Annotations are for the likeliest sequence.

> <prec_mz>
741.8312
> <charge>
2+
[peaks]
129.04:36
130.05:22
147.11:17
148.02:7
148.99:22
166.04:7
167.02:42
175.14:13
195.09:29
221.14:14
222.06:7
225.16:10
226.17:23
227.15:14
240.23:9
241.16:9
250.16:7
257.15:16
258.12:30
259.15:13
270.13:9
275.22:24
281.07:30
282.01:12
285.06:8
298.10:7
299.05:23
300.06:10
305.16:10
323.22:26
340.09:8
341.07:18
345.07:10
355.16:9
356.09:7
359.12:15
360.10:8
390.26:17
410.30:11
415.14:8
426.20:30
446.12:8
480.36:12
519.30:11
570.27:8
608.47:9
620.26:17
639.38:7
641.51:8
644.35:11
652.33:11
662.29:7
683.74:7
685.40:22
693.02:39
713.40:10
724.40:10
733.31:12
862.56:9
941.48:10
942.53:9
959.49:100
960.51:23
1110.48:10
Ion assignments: 147.11 [y1+ +K] | 275.22 [y2+ +Q] | 390.26 [y3+ +D] | 519.30 [y4+ +E] | 620.26 [y5+ +T] | 862.56 [y7+ +EL] | 959.49 [y8+ +P] | 480.36 [y8++] | 299.05 [b2+ +MS[Phospho]] | 129.04 [y1-H2O+] | 257.15 [y2-H2O+] | 258.12 [y2-NH3+] | 941.48 [y8-H2O+] | 281.07 [b2-H2O+] | 298.10 [b3-H3PO4+] | 426.20 [b4-H3PO4+] | 652.33 [b6-H3PO4+] | 1110.48 [b10-H3PO4+] | 693.02 [parent-H3PO4++] | 960.51 [y8+ 13C]
Candidates, best first:
1. MS[Phospho]PKPELTEDQK (99%)
Modifications: phosphorylation on S2 | Monoisotopic mass: 1481.6473 Da | Matched intensity: 46% | Backbone bonds with an ion: 8 of 11 | Taxon: Mus musculus | Precursor neutral mass: 1481.648 Da | Residues whose order the peaks leave open: M1-S2, P3-K4, E6-L7

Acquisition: Organism(s): Mus musculus. The measurements were made on Orbitrap Fusion Lumos. Fragment m/z values are accurate only to about 0.5.